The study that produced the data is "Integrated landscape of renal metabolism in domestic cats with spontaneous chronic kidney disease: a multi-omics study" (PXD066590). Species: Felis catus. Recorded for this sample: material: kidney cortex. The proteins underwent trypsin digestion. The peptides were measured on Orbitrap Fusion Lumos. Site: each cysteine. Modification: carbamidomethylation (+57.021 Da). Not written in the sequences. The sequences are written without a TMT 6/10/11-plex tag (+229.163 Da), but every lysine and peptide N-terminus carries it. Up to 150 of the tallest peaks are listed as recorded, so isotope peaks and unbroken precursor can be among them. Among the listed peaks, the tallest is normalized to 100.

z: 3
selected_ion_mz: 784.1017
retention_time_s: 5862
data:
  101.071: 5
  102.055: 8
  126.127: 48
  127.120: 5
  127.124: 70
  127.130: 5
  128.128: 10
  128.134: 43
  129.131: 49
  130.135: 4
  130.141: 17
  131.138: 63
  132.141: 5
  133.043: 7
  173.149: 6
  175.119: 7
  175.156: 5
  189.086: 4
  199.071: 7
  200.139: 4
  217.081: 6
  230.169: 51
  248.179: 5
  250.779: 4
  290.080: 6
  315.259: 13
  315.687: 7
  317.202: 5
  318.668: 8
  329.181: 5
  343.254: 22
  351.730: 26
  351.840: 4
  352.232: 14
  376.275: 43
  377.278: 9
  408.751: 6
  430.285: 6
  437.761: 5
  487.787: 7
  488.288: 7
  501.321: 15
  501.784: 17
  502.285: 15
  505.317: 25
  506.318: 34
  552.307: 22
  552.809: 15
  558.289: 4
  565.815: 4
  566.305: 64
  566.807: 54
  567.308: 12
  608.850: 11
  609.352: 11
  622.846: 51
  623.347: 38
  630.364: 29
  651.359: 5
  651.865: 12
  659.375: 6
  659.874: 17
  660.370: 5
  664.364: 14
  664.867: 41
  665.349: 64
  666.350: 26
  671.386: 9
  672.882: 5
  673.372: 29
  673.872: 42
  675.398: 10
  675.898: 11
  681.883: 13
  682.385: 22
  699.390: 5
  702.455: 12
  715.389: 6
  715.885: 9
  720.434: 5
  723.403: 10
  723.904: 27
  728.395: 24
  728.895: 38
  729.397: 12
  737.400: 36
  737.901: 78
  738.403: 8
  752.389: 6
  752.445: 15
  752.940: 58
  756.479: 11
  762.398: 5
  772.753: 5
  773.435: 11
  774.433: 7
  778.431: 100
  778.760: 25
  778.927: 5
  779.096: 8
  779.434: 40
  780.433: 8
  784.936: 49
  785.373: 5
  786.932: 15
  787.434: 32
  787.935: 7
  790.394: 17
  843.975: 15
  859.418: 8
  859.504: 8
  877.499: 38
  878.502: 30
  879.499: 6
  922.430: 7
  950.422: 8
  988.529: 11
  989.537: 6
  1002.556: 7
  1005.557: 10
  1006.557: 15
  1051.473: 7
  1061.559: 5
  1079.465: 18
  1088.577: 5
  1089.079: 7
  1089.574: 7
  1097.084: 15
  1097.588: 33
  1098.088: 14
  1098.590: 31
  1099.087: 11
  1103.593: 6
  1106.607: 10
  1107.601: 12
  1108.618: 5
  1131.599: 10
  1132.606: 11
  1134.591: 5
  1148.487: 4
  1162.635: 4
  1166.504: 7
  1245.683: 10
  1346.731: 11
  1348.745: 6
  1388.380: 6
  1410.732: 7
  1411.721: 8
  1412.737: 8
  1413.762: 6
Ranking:
* KDNGEELTQVLCEK - 0.99
Share of listed intensity explained: 53%
Cleavages seen: 11 of 13
Source protein: CD34 molecule (CD34, A0ABI7W8G8)
Species: Felis catus
Precursor neutral mass: 2349.283 Da
Order not fixed by the main ion series: K1-D2, G4-E5
Fragment ions:
- 376.275: y1+
- 505.317: y2+
- 665.349: y3+
- 778.431: y4+
- 877.499: y5+
- 1005.557: y6+
- 1106.607: y7+
- 702.455: b2+
- 351.730: b2++
- 408.751: b3++
- 1002.556: b5+
- 501.784: b5++
- 1131.599: b6+
- 566.305: b6++
- 622.846: b7++
- 673.372: b8++
- 737.400: b9++
- 786.932: b10++
- 488.288: y2-NH3+
- 988.529: y6-NH3+
- 664.364: b8-H2O++
- 728.395: b9-H2O++
- 290.080: int. CE
- 329.181: int. TQV
- 101.071: imm(Q)
- 102.055: imm(E)
- 133.043: imm(C(cam))
- 230.169: cleaved tag
- 126.127: tag reporter
- 127.120: tag reporter
- 127.124: tag reporter
- 127.130: tag reporter
- 128.128: tag reporter
- 128.134: tag reporter
- 129.131: tag reporter
- 130.135: tag reporter
- 130.141: tag reporter
- 131.138: tag reporter
- 132.141: tag reporter isotope
- 352.232: b2++ isotope
- 377.278: y1+ isotope
- 502.285: b5++ isotope
- 566.807: b6++ isotope
- 567.308: b6++ 2nd isotope
- 623.347: b7++ isotope
- 666.350: y3+ isotope
- 673.872: b8++ isotope
- 728.895: b9-H2O++ isotope
- 729.397: b9-H2O++ 2nd isotope
- 878.502: y5+ isotope
- 879.499: y5+ 2nd isotope
- 989.537: y6-NH3+ isotope
- 1107.601: y7+ isotope
- 1132.606: b6+ isotope